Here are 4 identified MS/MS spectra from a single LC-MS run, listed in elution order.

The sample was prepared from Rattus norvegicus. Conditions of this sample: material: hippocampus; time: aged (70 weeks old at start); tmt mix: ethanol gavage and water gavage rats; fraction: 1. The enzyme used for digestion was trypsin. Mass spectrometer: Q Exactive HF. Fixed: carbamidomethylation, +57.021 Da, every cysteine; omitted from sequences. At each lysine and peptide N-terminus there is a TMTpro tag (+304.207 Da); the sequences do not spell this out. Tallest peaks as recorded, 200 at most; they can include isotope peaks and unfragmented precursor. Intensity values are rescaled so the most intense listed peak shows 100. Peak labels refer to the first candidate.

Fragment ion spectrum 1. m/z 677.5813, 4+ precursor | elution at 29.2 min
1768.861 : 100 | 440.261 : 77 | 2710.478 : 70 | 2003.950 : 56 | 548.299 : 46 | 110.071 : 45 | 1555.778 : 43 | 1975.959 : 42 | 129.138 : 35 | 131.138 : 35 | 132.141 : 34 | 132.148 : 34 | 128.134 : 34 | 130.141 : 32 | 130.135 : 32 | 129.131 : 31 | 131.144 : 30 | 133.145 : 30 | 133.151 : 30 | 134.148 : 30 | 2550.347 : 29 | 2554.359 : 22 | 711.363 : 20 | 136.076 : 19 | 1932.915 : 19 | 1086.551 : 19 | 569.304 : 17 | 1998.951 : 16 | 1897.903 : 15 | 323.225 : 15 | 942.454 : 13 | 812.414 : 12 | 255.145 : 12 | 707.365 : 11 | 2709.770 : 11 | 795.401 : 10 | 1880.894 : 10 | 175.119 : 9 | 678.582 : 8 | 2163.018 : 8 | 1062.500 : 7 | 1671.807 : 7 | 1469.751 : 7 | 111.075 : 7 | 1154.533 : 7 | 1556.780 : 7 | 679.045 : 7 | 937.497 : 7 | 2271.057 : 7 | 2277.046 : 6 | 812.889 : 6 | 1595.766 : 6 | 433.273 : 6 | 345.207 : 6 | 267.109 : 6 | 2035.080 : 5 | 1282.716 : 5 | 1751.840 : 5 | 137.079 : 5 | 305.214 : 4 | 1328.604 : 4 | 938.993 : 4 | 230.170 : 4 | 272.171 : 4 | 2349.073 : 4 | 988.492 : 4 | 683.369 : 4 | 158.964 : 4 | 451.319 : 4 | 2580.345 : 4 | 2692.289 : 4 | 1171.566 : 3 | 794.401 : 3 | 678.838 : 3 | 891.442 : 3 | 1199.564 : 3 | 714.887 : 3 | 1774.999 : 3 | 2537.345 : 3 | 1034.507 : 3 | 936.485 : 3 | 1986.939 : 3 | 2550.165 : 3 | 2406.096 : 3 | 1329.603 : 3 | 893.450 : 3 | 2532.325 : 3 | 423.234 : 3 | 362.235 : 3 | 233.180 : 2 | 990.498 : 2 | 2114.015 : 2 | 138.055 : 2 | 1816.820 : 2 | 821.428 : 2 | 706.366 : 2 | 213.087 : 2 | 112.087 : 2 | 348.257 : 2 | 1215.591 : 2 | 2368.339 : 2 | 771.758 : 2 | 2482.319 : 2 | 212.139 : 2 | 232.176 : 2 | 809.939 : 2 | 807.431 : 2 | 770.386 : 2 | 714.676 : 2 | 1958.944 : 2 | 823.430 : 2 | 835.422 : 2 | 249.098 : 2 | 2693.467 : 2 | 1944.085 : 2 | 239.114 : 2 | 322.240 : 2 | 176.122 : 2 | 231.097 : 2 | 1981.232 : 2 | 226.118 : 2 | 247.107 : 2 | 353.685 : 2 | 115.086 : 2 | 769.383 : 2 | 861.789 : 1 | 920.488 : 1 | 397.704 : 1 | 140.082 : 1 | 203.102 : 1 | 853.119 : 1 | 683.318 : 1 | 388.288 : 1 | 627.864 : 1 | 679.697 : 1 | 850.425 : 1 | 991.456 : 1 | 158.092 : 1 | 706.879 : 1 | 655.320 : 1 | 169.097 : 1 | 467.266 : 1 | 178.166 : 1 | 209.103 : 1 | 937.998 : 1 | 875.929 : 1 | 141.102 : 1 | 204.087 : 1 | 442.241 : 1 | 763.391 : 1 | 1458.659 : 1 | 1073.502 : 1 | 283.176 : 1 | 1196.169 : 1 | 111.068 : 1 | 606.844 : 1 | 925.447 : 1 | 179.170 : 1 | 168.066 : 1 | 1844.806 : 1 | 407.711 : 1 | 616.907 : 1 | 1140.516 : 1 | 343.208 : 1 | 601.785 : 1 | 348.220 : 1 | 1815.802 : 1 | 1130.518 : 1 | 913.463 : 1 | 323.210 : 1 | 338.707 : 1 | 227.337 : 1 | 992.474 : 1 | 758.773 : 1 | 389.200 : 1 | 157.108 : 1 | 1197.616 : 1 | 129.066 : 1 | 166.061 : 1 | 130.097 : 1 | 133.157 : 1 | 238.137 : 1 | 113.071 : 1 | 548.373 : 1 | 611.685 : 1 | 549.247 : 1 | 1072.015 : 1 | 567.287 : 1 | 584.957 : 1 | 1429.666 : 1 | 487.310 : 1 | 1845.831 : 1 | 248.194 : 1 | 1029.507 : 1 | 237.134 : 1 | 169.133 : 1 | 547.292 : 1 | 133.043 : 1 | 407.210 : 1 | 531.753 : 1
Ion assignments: 110.071 imm H, 111.075 imm H M+1, 112.087 imm R-17, 128.134 reporter ion, 129.131 reporter ion, 129.138 reporter ion, 130.135 reporter ion, 130.141 reporter ion, 131.138 reporter ion, 131.144 reporter ion, 132.141 reporter ion, 132.148 reporter ion, 133.145 reporter ion, 133.151 reporter ion, 133.157 reporter ion, 134.148 reporter ion, 136.076 imm Y, 137.079 imm Y M+1, 157.108 y1-18, 158.092 y1-17, 175.119 y1, 176.122 y1 M+1, 255.145 y2-17, 272.171 y2, 305.214 whole tag, 343.208 y3, 353.685 y6^2, 362.235 b1, 389.200 y7^2, 423.234 y4-17, 433.273 b2, 440.261 y4, 548.299 b3, 569.304 y5, 683.369 a4, 706.366 y6, 711.363 b4, 769.383 y15-17^2, 794.401 b5-18, 812.414 b5, 891.442 y9, 988.492 y10, 992.474 b17-18^2
Leading candidate: GADYTEPDSPREPPGGAHEPAPR
How sure: high
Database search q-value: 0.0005; Residues whose order the peaks leave open: E6-P13

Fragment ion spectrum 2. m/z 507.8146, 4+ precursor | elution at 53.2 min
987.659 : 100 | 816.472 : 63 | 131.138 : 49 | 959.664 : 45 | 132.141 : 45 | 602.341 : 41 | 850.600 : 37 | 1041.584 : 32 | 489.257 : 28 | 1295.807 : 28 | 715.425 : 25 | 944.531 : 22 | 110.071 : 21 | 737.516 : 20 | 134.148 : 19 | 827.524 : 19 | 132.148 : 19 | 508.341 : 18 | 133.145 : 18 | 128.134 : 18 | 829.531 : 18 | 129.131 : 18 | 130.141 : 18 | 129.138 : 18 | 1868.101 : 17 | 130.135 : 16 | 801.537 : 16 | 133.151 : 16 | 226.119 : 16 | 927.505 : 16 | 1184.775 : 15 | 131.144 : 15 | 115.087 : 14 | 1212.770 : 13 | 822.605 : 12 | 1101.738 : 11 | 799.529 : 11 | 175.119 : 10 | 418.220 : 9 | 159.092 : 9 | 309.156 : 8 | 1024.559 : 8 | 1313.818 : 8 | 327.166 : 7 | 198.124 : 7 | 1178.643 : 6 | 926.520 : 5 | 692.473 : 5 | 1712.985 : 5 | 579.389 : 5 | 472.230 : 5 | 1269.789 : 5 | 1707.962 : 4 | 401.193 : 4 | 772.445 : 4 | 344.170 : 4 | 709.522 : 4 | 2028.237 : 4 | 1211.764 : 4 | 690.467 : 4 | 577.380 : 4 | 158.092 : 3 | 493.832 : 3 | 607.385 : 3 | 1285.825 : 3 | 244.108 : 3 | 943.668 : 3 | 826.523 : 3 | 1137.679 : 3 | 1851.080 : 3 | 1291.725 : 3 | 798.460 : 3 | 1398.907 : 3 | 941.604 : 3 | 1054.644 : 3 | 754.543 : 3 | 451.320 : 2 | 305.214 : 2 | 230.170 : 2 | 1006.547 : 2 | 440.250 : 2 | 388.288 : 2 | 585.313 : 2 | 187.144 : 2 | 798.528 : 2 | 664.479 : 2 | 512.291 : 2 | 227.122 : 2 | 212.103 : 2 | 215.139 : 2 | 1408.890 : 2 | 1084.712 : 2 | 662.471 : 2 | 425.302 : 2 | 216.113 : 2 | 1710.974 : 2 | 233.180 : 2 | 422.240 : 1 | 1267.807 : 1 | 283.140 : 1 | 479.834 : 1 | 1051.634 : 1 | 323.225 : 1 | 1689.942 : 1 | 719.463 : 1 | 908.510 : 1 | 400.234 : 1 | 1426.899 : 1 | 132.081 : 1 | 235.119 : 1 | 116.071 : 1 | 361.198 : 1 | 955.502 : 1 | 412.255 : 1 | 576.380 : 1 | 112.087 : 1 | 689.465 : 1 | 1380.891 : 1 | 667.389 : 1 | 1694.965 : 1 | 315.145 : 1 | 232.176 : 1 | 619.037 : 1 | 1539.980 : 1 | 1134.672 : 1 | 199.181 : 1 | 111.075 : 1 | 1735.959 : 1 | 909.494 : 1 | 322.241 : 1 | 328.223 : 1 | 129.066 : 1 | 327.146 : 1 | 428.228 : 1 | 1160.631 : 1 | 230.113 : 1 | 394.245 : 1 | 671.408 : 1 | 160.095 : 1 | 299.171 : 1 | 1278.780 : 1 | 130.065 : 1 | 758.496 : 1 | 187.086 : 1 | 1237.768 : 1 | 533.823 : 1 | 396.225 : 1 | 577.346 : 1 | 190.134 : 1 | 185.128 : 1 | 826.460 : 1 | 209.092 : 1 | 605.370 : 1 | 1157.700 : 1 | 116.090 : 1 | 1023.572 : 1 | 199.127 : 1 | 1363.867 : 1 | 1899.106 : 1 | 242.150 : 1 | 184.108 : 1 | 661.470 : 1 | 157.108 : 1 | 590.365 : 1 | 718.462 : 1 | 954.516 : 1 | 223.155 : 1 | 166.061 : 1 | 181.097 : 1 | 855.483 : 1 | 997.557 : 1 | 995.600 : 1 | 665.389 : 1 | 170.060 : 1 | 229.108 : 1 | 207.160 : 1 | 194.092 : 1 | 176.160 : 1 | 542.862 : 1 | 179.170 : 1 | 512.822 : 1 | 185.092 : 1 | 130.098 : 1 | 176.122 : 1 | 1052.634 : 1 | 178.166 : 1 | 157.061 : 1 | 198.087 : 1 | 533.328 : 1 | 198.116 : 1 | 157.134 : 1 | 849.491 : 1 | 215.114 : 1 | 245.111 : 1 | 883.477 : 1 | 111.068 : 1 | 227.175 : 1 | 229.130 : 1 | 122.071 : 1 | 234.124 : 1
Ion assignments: 110.071 imm H, 111.075 imm H M+1, 112.087 imm R-17, 128.134 reporter ion, 129.066 int(AG), 129.131 reporter ion, 129.138 reporter ion, 130.135 reporter ion, 130.141 reporter ion, 131.138 reporter ion, 131.144 reporter ion, 132.141 reporter ion, 132.148 reporter ion, 133.145 reporter ion, 133.151 reporter ion, 134.148 reporter ion, 157.108 y1-18, 157.134 int(IA-28), 158.092 y1-17, 159.092 imm W, 160.095 imm W M+1, 175.119 y1, 176.122 y1 M+1, 185.128 int(IA), 187.144 int(TI-28), 198.124 int(PQ-28), 199.127 int(PQ-28) M+1, 199.181 int(II-28), 212.103 int(QT-18), 215.139 int(TI), 216.113 int(GW-28), 226.119 int(PQ), 227.122 int(PQ) M+1, 227.175 int(II), 230.113 int(QT), 235.119 int(HP), 242.150 int(IAG), 244.108 int(GW), 245.111 int(GW) M+1, 305.214 whole tag, 309.156 int(PQT-18), 315.145 int(AGW), 327.166 int(PQT), 328.223 int(TII), 344.170 y2-17, 361.198 y2, 401.193 y3-17, 418.220 y3, 428.228 int(IAGW), 440.250 int(PQTI), 472.230 y4-17, 489.257 y4, 512.291 y9-18^2, 542.862 b4^2, 585.313 y5-17, 602.341 y5, 709.522 a1, 715.425 y6, 737.516 b1, 798.460 y7-18, 816.472 y7, 822.605 a2, 850.600 b2, 926.520 y8-18, 927.505 y8-17, 944.531 y8, 959.664 a3, 987.659 b3, 1023.572 y9-18, 1024.559 y9-17, 1041.584 y9, 1084.712 b4, 1160.631 y10-18, 1178.643 y10, 1184.775 a5, 1212.770 b5, 1285.825 a6, 1291.725 y11, 1295.807 b6-18, 1313.818 b6, 1398.907 a7, 1408.890 b7-18, 1426.899 b7, 1539.980 b8, 2028.237 parent
Leading candidate: KIHPQTIIAGWR
How sure: high
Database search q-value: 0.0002; Residues whose order the peaks leave open: none

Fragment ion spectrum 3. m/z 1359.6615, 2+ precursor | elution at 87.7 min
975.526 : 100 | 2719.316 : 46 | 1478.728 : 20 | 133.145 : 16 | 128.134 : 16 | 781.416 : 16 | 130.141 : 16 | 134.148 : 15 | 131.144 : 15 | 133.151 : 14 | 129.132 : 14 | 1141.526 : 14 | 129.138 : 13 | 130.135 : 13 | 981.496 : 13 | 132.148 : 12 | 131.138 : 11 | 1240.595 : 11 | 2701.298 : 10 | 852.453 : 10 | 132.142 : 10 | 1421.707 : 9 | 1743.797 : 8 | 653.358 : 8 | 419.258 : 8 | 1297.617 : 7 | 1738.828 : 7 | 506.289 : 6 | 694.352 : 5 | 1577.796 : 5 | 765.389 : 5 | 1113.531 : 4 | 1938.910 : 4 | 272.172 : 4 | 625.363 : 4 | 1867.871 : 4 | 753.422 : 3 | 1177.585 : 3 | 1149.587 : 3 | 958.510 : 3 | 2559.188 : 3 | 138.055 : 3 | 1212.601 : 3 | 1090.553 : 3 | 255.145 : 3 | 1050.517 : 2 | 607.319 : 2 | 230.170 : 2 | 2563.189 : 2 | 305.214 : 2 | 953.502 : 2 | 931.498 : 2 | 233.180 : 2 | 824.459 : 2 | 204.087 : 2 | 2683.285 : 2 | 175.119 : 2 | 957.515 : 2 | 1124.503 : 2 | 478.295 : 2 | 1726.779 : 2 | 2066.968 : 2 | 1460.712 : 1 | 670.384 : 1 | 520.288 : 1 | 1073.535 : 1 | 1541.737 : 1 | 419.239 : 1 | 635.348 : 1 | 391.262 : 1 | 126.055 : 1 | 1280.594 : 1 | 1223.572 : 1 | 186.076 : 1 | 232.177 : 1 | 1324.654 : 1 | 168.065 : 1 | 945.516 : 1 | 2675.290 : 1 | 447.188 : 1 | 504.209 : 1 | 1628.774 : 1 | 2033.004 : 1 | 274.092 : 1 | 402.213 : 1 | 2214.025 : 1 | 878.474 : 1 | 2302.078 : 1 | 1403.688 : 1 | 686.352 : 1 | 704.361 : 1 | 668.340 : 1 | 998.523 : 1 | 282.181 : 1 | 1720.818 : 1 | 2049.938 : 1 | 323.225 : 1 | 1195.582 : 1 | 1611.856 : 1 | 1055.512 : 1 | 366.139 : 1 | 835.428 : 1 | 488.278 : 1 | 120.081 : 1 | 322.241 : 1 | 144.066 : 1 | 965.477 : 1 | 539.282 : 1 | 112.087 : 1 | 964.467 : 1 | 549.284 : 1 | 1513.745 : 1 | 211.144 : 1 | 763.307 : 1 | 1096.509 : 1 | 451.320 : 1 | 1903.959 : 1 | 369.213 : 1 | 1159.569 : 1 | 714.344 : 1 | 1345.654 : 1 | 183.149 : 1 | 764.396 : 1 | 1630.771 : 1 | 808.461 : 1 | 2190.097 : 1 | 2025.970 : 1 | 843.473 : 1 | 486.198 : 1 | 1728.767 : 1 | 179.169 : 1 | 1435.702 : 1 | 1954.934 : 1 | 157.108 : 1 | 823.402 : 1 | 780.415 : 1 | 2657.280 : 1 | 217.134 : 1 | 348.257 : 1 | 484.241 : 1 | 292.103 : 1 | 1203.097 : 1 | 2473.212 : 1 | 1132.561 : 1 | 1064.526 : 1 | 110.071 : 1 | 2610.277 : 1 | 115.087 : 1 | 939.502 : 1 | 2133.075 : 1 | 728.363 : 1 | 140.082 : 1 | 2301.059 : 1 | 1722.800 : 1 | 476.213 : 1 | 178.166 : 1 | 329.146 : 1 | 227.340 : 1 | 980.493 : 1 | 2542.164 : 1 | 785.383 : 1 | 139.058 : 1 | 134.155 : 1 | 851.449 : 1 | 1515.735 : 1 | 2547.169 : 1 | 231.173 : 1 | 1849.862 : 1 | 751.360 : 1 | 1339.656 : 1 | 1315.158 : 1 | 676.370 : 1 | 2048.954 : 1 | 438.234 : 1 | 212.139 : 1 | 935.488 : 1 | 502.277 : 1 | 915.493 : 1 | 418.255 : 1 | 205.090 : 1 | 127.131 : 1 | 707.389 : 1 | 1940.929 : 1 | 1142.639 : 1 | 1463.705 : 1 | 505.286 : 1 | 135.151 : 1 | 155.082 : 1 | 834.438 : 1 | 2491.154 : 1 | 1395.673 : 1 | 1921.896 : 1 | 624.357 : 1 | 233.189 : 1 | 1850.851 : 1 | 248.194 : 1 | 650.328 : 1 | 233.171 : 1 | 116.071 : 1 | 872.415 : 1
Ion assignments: 112.087 imm R-17, 120.081 imm F, 127.131 reporter ion, 128.134 reporter ion, 129.132 reporter ion, 129.138 reporter ion, 130.135 reporter ion, 130.141 reporter ion, 131.138 reporter ion, 131.144 reporter ion, 132.142 reporter ion, 132.148 reporter ion, 133.145 reporter ion, 133.151 reporter ion, 134.148 reporter ion, 134.155 reporter ion, 135.151 reporter ion, 155.082 int(GP), 157.108 y1-18, 175.119 y1, 183.149 int(PL-28), 211.144 int(PL), 255.145 y2-17, 272.172 y2, 282.181 int(PLA), 305.214 whole tag, 329.146 int(QAE), 369.213 int(PLAS), 391.262 a1, 402.213 y3-17, 419.239 y3, 419.258 b1, 447.188 int(PFSD), 476.213 int(FQAE), 478.295 a2, 488.278 b2-18, 502.277 y4-18, 506.289 b2, 520.288 y4, 607.319 y5, 625.363 a3, 635.348 b3-18, 653.358 b3, 694.352 y6, 753.422 a4, 764.396 b4-17, 765.389 y7, 781.416 b4, 824.459 a5, 834.438 b5-18, 835.428 b5-17, 852.453 b5, 878.474 y8, 953.502 a6, 957.515 y9-18, 964.467 b6-17, 965.477 b6-17 M+1, 975.526 y9, 981.496 b6, 1073.535 y10-17, 1090.553 y10, 1113.531 a7, 1124.503 b7-17, 1141.526 b7, 1159.569 y11-18, 1177.585 y11, 1212.601 a8, 1223.572 b8-17, 1240.595 b8, 1280.594 b9-17, 1297.617 b9, 1324.654 y12, 1403.688 y13-18, 1421.707 y13, 1460.712 y14-18, 1478.728 y14, 1513.745 a11, 1541.737 b11, 1577.796 y15, 1628.774 b12, 1726.779 b13-17, 1743.797 b13, 2048.954 y19-17
Leading candidate: NSFQAECVGPFSDPLASSTFPR
How sure: high
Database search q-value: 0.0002; Residues whose order the peaks leave open: none

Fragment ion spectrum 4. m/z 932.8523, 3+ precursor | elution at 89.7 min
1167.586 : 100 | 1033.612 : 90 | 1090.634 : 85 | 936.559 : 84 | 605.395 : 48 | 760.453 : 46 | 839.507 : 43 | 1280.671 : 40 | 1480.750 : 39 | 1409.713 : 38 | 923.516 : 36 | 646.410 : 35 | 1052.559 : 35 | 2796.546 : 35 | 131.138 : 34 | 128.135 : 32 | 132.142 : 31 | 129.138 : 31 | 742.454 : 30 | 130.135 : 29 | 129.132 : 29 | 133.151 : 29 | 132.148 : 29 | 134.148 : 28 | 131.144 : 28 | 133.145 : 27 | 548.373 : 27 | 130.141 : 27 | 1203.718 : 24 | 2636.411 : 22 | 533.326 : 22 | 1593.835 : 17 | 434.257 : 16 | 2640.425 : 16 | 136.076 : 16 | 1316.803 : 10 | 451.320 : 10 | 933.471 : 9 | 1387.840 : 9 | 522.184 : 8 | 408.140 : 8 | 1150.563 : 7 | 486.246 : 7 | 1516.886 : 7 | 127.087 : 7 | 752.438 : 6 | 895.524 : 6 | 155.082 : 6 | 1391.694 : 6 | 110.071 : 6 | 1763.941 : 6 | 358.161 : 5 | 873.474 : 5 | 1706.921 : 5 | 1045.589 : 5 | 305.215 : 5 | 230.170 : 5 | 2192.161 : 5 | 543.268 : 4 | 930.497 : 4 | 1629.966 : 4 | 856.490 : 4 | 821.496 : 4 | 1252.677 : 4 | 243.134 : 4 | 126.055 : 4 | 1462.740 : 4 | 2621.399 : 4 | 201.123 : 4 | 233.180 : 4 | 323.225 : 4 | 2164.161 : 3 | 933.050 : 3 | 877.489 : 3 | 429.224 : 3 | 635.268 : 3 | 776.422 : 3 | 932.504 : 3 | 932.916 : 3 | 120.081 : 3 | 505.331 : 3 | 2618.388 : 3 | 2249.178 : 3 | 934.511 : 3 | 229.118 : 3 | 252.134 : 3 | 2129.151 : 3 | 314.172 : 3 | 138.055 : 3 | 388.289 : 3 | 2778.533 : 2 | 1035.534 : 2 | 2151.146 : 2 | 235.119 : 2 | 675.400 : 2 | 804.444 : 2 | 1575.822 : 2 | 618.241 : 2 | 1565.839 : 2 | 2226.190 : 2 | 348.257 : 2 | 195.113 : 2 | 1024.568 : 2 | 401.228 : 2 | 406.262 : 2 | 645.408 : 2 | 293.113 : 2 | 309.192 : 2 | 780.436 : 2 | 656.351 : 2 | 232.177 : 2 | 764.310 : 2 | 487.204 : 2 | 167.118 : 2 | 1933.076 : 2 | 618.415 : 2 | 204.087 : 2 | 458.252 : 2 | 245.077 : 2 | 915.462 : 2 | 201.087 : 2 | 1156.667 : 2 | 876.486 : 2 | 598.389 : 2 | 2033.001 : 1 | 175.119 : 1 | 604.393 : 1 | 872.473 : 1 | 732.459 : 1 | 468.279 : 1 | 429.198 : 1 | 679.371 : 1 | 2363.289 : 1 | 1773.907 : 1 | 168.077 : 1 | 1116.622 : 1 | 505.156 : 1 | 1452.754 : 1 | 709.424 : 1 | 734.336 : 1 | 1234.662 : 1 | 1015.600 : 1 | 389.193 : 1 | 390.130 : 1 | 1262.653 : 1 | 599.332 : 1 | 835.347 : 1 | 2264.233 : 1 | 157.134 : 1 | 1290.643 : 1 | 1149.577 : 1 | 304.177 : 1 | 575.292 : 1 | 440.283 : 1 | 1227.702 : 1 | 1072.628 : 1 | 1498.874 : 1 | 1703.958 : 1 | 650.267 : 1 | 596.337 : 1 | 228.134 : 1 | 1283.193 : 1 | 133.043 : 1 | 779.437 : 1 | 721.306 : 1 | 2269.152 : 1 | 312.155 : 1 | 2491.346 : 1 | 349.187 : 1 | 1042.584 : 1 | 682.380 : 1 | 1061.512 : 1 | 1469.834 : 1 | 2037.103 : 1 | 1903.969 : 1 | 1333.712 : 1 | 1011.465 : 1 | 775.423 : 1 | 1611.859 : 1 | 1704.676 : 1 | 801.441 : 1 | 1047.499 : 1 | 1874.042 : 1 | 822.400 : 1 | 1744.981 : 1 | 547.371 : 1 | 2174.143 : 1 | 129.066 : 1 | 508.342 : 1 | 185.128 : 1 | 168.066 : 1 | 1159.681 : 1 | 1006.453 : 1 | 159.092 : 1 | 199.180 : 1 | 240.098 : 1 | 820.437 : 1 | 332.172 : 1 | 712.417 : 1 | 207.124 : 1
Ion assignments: 110.071 imm H, 127.087 int(GP-28), 128.135 reporter ion, 129.132 reporter ion, 129.138 reporter ion, 130.135 reporter ion, 130.141 reporter ion, 131.138 reporter ion, 131.144 reporter ion, 132.142 reporter ion, 132.148 reporter ion, 133.145 reporter ion, 133.151 reporter ion, 134.148 reporter ion, 136.076 imm Y, 155.082 int(GP), 157.134 int(AL-28), 167.118 int(PP-28), 185.128 int(AL), 195.113 int(PP), 201.087 int(EA), 201.123 int(DI-28), 207.124 int(PH-28), 228.134 int(IN), 229.118 int(DI), 235.119 int(PH), 243.134 int(IE), 245.077 int(ED), 252.134 int(GPP), 293.113 int(YE), 305.215 whole tag, 314.172 int(IEA), 332.172 int(PPH), 349.187 int(GPPP), 358.161 int(EDI), 389.193 int(PPHG), 390.130 int(YED-18), 406.262 a1, 408.140 int(YED), 429.198 int(DIEA), 429.224 int(PPPH), 434.257 b1, 451.320 y1, 486.246 int(PPPHG), 487.204 int(EDIE), 505.331 a2, 522.184 int(NYED), 533.326 b2, 548.373 y2, 605.395 y3, 618.415 a3, 646.410 b3, 732.459 a4, 742.454 y4, 760.453 b4, 839.507 y5, 895.524 a5, 923.516 b5, 936.559 y6, 1024.568 a6, 1033.612 y7, 1035.534 b6-17, 1052.559 b6, 1090.634 y8, 1149.577 b7-18, 1150.563 b7-17, 1167.586 b7, 1203.718 y9, 1252.677 a8, 1262.653 b8-18, 1280.671 b8, 1316.803 y10, 1387.840 y11, 1391.694 b9-18, 1409.713 b9, 1452.754 a10, 1462.740 b10-18, 1480.750 b10, 1498.874 y12-18, 1516.886 y12, 1565.839 a11, 1575.822 b11-18, 1593.835 b11, 1629.966 y13, 1706.921 b12, 1744.981 y14, 1763.941 b13, 1874.042 y15, 2037.103 y16, 2151.146 y17, 2164.161 a17, 2174.143 b17-18, 2192.161 b17, 2249.178 b18, 2264.233 y18, 2363.289 y19, 2796.546 parent
Leading candidate: EVINYEDIEALIGPPPHGPK
How sure: high
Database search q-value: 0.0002; Residues whose order the peaks leave open: none